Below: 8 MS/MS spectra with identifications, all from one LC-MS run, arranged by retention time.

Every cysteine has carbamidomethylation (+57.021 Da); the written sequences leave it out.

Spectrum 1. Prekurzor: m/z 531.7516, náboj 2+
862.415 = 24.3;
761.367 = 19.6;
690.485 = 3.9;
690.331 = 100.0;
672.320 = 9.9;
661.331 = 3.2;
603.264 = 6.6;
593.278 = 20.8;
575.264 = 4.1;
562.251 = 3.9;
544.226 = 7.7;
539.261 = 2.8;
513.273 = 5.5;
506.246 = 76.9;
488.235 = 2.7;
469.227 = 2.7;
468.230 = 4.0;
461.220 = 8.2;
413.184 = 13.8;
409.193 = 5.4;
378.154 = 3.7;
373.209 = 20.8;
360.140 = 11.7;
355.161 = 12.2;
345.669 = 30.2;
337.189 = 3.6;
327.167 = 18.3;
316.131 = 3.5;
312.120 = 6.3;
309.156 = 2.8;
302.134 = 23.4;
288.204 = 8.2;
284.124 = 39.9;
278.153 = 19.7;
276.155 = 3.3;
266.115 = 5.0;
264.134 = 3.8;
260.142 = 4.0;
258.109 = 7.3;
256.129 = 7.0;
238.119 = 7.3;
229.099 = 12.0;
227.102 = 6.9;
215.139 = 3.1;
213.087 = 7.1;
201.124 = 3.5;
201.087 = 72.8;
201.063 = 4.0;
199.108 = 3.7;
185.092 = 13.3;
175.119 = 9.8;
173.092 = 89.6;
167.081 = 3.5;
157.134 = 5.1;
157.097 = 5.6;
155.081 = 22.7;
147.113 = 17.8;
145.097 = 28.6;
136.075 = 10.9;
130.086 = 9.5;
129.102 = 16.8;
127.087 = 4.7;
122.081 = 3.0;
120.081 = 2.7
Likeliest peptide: AETAPSPMMK
ID confidence: 99%
PTMs: none | Precursor mass error: +0.1 ppm | Backbone bonds with an ion: 8 of 9
Annotation:
ion	m/z
y1+	147.113
y2+	278.153
y3+	409.193
y4+	506.246
y5+	593.278
y6+	690.331
y6++	345.669
y7+	761.367
y8+	862.415
b2+	201.087
b3+	302.134
y1-H2O+	129.102
y1-NH3+	130.086
y2-H2O+	260.142
y4-H2O+	488.235
y5-H2O+	575.264
y6-H2O+	672.320
b3-H2O+	284.124
b4-H2O+	355.161
a2+	173.092
internal PS-CO	157.097
internal PS-H2O	167.081
internal PS	185.092
internal PM	229.099
internal APS-H2O	238.119
internal APS	256.129
internal SPM	316.131
internal PMM	360.140
internal PSPM	413.184
internal PSPMM	544.226

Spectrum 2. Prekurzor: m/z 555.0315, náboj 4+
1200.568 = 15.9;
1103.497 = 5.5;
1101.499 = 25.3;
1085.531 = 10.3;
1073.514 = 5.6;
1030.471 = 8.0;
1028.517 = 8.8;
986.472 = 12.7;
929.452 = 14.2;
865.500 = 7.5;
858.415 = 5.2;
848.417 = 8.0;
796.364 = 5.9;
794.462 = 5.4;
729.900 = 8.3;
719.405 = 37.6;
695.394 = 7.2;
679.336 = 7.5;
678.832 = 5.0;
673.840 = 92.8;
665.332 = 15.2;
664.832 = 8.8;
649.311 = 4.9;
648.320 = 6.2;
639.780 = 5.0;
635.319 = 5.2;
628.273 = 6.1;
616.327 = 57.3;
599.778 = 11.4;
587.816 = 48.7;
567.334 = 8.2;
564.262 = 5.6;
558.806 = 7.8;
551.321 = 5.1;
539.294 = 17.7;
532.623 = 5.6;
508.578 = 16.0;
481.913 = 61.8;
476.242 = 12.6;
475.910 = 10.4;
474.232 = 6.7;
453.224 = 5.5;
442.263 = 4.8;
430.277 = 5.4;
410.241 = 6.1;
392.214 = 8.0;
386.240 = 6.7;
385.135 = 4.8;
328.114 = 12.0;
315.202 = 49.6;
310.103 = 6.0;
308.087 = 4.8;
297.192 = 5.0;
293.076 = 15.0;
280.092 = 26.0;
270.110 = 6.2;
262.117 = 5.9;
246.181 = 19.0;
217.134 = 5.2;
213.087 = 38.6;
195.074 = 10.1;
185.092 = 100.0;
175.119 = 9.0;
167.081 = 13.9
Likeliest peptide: GAFNMTHGATLGGHAVQHAIAR
ID confidence: 90%
PTMs: none | Precursor mass error: -2.4 ppm | Backbone bonds with an ion: 9 of 21
Annotation:
ion	m/z
y1+	175.119
y4+	430.277
y5+	567.334
y6+	695.394
y7+	794.462
y8+	865.500
y11++	558.806
y15++	729.900
y16+++	532.623

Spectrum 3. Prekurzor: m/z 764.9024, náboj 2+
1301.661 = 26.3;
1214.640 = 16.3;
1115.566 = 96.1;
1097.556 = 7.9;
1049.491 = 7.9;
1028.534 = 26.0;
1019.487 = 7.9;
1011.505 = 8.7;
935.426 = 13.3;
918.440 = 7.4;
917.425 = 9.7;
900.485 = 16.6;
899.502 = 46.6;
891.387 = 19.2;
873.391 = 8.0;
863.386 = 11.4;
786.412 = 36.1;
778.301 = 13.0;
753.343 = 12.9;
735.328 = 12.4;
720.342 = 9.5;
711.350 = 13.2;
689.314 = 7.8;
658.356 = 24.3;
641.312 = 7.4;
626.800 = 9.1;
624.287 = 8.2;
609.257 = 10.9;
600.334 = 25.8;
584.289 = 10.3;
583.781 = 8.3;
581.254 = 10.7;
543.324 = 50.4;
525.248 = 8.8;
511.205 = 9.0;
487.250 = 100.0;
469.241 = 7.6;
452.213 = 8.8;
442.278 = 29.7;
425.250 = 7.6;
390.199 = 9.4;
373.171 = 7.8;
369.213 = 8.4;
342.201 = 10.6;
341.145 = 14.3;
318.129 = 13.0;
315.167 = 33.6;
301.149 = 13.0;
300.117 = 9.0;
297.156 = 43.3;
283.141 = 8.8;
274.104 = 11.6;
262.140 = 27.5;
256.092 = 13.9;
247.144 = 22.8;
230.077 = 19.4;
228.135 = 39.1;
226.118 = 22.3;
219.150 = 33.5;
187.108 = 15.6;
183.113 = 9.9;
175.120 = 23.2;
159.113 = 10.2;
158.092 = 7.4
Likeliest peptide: LNSVSELQDTPAVR
ID confidence: 99%
PTMs: none | Precursor mass error: +0.6 ppm | Backbone bonds with an ion: 10 of 13
Annotation:
ion	m/z
y1+	175.120
y4+	442.278
y5+	543.324
y6+	658.356
y7+	786.412
y8+	899.502
y9+	1028.534
y10+	1115.566
y11+	1214.640
y12+	1301.661
b2+	228.135
b3+	315.167
y1-NH3+	158.092
y4-NH3+	425.250
y9-NH3+	1011.505
y10-H2O+	1097.556
b3-H2O+	297.156
internal SV-CO	159.113
internal SV	187.108
internal NSV-H2O	283.141
internal NSV	301.149
internal TPAV	369.213

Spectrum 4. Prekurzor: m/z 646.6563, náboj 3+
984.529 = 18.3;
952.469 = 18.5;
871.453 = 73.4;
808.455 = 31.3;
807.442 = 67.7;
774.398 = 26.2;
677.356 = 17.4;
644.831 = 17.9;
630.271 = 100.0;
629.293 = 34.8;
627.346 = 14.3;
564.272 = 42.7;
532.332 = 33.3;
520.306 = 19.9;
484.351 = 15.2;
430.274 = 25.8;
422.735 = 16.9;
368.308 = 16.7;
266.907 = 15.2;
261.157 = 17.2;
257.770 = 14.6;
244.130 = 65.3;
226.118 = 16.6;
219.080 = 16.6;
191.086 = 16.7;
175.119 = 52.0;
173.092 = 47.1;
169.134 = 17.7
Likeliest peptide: TAAM[+15.9949]PDITHIPM[+15.9949]GQIPGR
ID confidence: 90%
PTMs: oxidation on M4 and oxidation on M12 | Precursor mass error: -1.5 ppm | Backbone bonds with an ion: 6 of 17
Annotation:
ion	m/z
y1+	175.119
y7+	774.398
y8+	871.453
y9+	984.529
b2+	173.092
b3+	244.130
b3-H2O+	226.118

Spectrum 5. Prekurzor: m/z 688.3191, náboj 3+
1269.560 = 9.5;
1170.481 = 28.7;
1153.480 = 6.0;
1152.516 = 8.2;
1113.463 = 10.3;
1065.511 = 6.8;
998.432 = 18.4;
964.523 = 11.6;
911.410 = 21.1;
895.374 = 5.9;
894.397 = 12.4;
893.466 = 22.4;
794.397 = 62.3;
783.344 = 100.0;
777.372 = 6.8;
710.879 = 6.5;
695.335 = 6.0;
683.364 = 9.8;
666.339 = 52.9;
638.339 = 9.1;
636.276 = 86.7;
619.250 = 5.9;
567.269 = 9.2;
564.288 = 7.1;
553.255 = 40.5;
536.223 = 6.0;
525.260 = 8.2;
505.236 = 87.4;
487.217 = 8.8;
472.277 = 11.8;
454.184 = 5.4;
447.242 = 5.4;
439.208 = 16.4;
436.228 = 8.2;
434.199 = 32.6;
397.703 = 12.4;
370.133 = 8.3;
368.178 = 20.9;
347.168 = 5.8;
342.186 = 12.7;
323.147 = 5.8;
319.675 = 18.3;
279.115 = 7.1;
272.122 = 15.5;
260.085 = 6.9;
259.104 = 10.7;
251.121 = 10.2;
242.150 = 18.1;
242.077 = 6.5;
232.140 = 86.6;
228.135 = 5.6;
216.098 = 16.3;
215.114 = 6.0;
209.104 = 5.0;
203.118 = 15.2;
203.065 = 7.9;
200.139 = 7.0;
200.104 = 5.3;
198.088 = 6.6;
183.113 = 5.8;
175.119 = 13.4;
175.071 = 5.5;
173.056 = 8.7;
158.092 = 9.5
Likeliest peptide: VMHANIQVGDSQFMASDGR
ID confidence: 99%
PTMs: none | Precursor mass error: -0.3 ppm | Backbone bonds with an ion: 16 of 18
Annotation:
ion	m/z
y1+	175.119
y2+	232.140
y3+	347.168
y4+	434.199
y5+	505.236
y6+	636.276
y7+	783.344
y8+	911.410
y9+	998.432
y10+	1113.463
y11+	1170.481
y12+	1269.560
b3+	368.178
b4+	439.208
b5+	553.255
b6+	666.339
b7+	794.397
b7++	397.703
b8+	893.466
b10+	1065.511
y1-NH3+	158.092
y2-NH3+	215.114
y6-NH3+	619.250
b5-NH3+	536.223
b7-NH3+	777.372
a2+	203.118
a5+	525.260
internal GD	173.056
internal DS-CO	175.071
internal SQ-H2O	198.088
internal NI-CO	200.139
internal DS	203.065
internal HA	209.104
internal SQ	216.098
internal NI	228.135
internal IQ	242.150
internal FM-CO	251.121
internal VGD	272.122
internal FM	279.115
internal HAN	323.147
internal HANI	436.228
internal MHAN	454.184

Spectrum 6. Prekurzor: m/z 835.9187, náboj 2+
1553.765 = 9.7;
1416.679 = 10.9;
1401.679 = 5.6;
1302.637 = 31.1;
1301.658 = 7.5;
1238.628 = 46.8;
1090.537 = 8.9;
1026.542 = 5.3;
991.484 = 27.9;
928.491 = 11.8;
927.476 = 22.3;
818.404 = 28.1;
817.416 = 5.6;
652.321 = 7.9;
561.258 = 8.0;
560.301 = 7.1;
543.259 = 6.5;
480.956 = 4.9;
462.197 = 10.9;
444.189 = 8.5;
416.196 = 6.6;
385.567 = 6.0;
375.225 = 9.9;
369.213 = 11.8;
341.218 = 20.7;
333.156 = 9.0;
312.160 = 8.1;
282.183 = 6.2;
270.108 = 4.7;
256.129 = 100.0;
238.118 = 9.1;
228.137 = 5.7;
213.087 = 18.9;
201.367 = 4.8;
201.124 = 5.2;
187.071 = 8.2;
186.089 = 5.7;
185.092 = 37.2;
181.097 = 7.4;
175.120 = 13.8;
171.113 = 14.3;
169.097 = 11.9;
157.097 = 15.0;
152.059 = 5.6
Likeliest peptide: SPALPDVPTM[+15.9949]EEAGLK
ID confidence: 90%
PTMs: oxidation on M10 | Precursor mass error: -0.3 ppm | Backbone bonds with an ion: 5 of 15
Annotation:
ion	m/z
y9+	991.484
y10+	1090.537
y12+	1302.637
b2+	185.092
b3+	256.129
b4+	369.213
y9-CH4SO+	927.476
y10-CH4SO+	1026.542
y12-CH4SO+	1238.628
b3-H2O+	238.118
a2+	157.097
a3+	228.137
a4+	341.218
internal PAL	282.183

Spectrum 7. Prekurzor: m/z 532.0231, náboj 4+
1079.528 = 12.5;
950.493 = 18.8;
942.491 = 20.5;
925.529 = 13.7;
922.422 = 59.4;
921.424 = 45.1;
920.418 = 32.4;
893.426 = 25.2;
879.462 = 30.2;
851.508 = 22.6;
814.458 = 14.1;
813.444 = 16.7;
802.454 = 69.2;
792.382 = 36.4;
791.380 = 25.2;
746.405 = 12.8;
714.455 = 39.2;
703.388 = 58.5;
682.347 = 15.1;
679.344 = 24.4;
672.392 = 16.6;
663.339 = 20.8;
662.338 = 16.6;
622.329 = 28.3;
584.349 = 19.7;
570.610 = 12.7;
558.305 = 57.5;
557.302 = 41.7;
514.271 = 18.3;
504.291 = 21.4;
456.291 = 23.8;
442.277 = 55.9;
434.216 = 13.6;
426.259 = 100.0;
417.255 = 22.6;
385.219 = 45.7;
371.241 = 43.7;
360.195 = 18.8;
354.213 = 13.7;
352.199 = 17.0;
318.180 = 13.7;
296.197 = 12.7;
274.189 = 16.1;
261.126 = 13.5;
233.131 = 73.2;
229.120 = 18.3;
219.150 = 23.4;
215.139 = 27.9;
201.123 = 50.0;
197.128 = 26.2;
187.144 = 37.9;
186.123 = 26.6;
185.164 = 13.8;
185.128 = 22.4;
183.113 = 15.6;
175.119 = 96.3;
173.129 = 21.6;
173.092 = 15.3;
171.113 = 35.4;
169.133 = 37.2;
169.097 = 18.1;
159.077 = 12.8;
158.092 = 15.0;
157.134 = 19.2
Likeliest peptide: VAFVPTM[+15.9949]GNLHEGHLSLMR
ID confidence: 90%
PTMs: oxidation on M7 | Precursor mass error: +1.1 ppm | Backbone bonds with an ion: 8 of 18
Annotation:
ion	m/z
y1+	175.119
y7+	813.444
y8+	942.491
y9+	1079.528
y12++	682.347
b2+	171.113
b3+	318.180
b4+	417.255
y1-NH3+	158.092

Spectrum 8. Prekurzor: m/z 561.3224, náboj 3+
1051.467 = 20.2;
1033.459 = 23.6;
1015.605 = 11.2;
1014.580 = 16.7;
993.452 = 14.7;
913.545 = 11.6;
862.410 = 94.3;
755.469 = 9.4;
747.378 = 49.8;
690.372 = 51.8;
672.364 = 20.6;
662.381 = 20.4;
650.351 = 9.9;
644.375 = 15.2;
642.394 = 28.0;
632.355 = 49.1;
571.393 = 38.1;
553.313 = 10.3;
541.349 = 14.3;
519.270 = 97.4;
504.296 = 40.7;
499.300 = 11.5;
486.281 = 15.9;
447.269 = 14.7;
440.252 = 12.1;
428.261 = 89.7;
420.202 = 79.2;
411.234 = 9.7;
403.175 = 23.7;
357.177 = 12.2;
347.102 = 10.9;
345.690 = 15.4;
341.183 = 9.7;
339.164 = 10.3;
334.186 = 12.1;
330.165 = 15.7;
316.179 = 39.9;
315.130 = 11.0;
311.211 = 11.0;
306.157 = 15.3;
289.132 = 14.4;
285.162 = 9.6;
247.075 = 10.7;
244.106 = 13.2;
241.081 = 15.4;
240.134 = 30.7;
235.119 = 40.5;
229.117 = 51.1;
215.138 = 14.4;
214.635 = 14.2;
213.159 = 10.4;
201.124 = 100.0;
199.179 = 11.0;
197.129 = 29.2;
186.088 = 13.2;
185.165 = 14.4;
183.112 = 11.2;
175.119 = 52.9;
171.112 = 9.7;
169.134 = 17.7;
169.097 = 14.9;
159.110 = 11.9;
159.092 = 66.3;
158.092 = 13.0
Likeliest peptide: DLTPAAVTGTLTIPVGR
ID confidence: 99%
PTMs: none | Precursor mass error: +2.6 ppm | Backbone bonds with an ion: 9 of 16
Annotation:
ion	m/z
y1+	175.119
y4+	428.261
y4++	214.635
y5+	541.349
y6+	642.394
y7+	755.469
y9+	913.545
y10+	1014.580
b2+	229.117
b3+	330.165
y1-NH3+	158.092
y4-NH3+	411.234
b7-H2O+	650.351
a2+	201.124
internal PAA	240.134
internal TPAA	341.183
internal PAAVT	440.252
Probable co-eluting peptide: HPVIGWMDDLVNMR, 3+, precursor 561.61. Ions: b2+ 235.119, y2+ 306.157, b3+ 334.186, y3+ 420.202, b4+ 447.269, b5+ 504.296, y4+ 519.270, y5+ 632.355, b6+ 690.372, y6+ 747.378, y7+ 862.410, y8+ 993.452, b9+ 1051.467

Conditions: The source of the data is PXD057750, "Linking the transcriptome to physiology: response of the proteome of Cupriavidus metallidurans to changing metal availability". Sample: Cupriavidus metallidurans CH34. Recorded for this sample: medium: Tris-buffered mineral salt medium with sodium gluconate. Digested with trypsin. Tandem mass spectra were obtained on Orbitrap Exploris 480 by means of HCD fragmentation.